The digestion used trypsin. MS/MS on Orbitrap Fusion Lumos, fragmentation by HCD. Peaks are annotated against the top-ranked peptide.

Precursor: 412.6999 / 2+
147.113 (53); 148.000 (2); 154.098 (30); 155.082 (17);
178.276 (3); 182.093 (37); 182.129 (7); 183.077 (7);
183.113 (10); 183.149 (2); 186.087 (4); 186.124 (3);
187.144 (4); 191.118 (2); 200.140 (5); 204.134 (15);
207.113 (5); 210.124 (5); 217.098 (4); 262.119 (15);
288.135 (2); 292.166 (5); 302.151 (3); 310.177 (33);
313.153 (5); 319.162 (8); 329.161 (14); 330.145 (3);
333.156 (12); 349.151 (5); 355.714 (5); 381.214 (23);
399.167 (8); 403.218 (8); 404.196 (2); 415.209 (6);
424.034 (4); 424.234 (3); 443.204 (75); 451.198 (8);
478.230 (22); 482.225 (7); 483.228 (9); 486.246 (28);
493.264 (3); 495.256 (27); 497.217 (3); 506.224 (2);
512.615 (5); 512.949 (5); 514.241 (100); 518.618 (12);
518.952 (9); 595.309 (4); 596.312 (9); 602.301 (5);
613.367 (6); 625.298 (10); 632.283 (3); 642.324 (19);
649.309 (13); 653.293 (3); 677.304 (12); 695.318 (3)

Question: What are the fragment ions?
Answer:
y1: 147.113
y2: 310.177
y4: 495.256
y3: 381.214
y4-NH3: 478.230
y5: 642.324
a2: 155.082
int AFN: 333.156
y5-NH3: 625.298
b2: 183.077
y5-NH3²⁺: 313.153
y2-H2O: 292.166
int NAY: 349.151
b3: 330.145
a3: 302.151
b5-H2O: 497.217
int AFNA: 404.196

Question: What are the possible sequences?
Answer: [-17.0265]-QAFNAYK
How sure: almost certain

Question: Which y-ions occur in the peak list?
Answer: y1, y2, y3, y4 and y5.

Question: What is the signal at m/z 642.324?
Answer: What appears at m/z 642.324 is y5, namely the last 5 residues (FNAYK), charge 1+.

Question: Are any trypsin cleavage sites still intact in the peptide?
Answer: Count: 0.

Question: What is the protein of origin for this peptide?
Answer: Pre-mRNA-processing factor 40 homolog A (PRPF40A, O75400, Homo sapiens), residues 439 to 445 (shared; other genes: 3).